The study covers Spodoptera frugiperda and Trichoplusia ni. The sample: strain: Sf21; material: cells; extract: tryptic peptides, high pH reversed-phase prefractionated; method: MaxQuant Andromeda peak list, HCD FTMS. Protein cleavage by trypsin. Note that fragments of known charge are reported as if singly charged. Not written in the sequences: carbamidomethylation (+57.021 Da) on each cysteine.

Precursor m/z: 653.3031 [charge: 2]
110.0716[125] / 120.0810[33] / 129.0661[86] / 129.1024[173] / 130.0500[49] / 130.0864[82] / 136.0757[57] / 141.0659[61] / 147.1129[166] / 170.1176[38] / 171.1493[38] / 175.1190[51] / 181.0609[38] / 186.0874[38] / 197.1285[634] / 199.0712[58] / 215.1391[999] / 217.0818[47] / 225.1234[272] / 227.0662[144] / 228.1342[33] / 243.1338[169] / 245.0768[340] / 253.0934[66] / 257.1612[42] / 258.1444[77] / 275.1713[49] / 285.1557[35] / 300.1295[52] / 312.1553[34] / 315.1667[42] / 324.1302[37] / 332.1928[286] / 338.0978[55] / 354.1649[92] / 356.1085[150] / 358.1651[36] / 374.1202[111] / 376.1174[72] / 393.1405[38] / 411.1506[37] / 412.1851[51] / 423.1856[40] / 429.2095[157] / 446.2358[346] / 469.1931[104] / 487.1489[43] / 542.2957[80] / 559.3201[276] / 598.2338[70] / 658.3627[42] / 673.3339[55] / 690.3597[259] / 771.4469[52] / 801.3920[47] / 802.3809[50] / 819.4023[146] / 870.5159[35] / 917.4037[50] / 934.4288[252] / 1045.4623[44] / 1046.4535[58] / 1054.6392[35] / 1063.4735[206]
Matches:
  ELEDEMLNGQK, 99%
Chemical formula: C53H88N14O22S
Mass error: -0.1 ppm
Neutral mass: 1304.592 Da
Order taken from the database: E1-L2
Marked peaks: y1 = 147.1129, y2 = 275.1713, y3 = 332.1928, y4 = 446.2358, y5 = 559.3201, y6 = 690.3597, y7 = 819.4023, y8 = 934.4288, y9 = 1063.4735, b2 = 243.1338, y1-H2O = 129.1024, y1-NH3 = 130.0864, y2-H2O = 257.1612, y2-NH3 = 258.1444, y3-NH3 = 315.1667, y4-NH3 = 429.2095, y5-NH3 = 542.2957, y6-NH3 = 673.3339, y7-H2O = 801.3920, y7-NH3 = 802.3809, y8-NH3 = 917.4037, y9-H2O = 1045.4623, y9-NH3 = 1046.4535, b2-H2O = 225.1234, b3-H2O = 354.1649, b4-H2O = 469.1931, b5-H2O = 598.2338, a2 = 215.1391, GQ internal = 186.0874, ED-CO internal = 217.0818, ED-H2O internal = 227.0662, LN internal = 228.1342, ED internal = 245.0768, LNG internal = 285.1557, NGQ internal = 300.1295, EDE-H2O internal = 356.1085, EDE internal = 374.1202, DEM internal = 376.1174